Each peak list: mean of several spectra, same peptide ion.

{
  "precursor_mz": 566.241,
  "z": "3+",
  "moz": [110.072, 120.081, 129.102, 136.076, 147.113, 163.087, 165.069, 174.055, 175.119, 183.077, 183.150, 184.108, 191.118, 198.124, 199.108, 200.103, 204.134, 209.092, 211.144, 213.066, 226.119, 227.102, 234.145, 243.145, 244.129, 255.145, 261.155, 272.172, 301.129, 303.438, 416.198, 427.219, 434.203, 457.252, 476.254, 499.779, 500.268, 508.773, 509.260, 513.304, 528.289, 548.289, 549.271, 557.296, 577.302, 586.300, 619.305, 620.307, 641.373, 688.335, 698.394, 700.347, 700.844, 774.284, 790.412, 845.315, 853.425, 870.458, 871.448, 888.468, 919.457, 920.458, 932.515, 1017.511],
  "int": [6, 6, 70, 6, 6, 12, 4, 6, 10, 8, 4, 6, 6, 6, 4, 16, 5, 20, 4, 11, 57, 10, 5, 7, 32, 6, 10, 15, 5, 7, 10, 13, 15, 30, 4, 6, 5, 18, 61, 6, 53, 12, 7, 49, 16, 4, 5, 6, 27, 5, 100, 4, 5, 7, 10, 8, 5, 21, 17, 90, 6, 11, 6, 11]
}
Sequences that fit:
1. HYDWN[Deamidated]GAM[Oxidation]QPM[Oxidation]VSK (confidence 0.90)
Share of listed intensity explained: 14%; Source protein: Penicillin-binding protein activator LpoB (lpoB, P0AB38); Protein positions: 77-90; Order not shown by the fragments: H1-Y2, D3-G6, M8-Q9, P10-V12
Peaks accounted for:
ion	m/z
y1	147.113
y2	234.145
y5	577.302
b2	301.129
b6	774.284
b7	845.315
y1-H2O	129.102
y5-CH4SO	513.304
y6-NH3	688.335
Imm-H	110.072
Imm-Y	136.076

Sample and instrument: Source species: Escherichia coli. Fragmentation technique: HCD.